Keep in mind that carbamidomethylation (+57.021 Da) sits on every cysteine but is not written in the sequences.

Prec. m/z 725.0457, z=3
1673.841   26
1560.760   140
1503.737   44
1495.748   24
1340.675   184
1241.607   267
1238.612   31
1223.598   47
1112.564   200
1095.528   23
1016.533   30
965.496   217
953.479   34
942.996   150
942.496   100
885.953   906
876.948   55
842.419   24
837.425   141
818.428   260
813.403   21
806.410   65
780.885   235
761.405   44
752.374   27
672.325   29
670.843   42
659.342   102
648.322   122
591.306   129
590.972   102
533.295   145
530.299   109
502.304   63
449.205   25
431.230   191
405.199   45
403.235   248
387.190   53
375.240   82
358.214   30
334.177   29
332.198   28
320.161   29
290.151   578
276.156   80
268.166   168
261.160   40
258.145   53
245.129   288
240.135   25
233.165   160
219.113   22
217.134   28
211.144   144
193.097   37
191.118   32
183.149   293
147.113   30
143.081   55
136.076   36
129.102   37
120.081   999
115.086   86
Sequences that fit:
#1 AAFLPLGYVEFFGIDKEEK | very strong, 99%
Formula: C105H153N21O29
Precursor mass error: +0.4 ppm
Matched intensity: 89%
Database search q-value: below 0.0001
Protein: Protein TIC 100 (KIW84_057159, A0A9D4X3G5)
Protein positions: 537-555
Protein's organism: Pisum sativum
Observed mass: 2172.115 Da
Residues whose order the peaks leave open: none
Explained peaks: a2 at 115.09; Imm-F at 120.08; y1-H2O at 129.10; Imm-Y at 136.08; b2 at 143.08; y1 at 147.11; internal LP-CO at 183.15; internal AF-CO at 191.12; internal LP at 211.14; internal AF at 219.11; internal FL-CO at 233.17; y2-H2O at 258.15; internal FL at 261.16; internal PLG at 268.17; y2 at 276.16; b3 at 290.15; internal GYV at 320.16; internal AFL at 332.20; internal LGY at 334.18; internal FLP at 358.21; a4 at 375.24; y3-H2O at 387.19; b4 at 403.24; y3 at 405.20; internal PLGY at 431.23; internal GYVE at 449.21; internal PLGYV at 530.30; y4 at 533.30; y5 at 648.32; internal PLGYVE at 659.34; y11 2+ at 670.84; y12 2+ at 752.37; y6 at 761.41; y13 2+ at 780.89; y7 at 818.43; y14 2+ at 837.43; y15-H2O 2+ at 876.95; y15 2+ at 885.95; y16 2+ at 942.50; y16 2+ M+1 at 943.00; y8 at 965.50; y9-NH3 at 1095.53; y9 at 1112.56; y10-H2O at 1223.60; y10 at 1241.61; y11 at 1340.68; y12 at 1503.74; y13 at 1560.76; y14 at 1673.84

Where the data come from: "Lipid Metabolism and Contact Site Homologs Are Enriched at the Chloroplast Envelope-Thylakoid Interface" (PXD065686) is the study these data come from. Sample species: Lathyrus oleraceus. Conditions of this sample: material: chloroplast membrane fraction; extract: sucrose gradient membrane fraction, in-gel tryptic digest. Enzyme used for proteolysis: trypsin. Recorded on Orbitrap Eclipse.